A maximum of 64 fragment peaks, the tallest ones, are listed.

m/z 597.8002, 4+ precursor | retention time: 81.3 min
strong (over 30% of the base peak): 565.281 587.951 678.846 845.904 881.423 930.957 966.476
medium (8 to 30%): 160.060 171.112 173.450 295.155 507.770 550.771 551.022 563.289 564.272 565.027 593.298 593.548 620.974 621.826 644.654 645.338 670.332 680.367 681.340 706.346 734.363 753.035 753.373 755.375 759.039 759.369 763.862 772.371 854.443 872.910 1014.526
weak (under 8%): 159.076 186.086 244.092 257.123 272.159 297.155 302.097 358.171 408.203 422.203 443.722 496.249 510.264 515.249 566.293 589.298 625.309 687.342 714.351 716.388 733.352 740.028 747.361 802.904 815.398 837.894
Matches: no peptide assigned

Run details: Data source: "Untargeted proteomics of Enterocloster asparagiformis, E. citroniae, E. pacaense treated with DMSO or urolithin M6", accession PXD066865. Experimental condition: material: cell lysate; treatment: vehicle (DMSO); time: 4 h. The proteins were cleaved with trypsin. MS instrument: Orbitrap Fusion.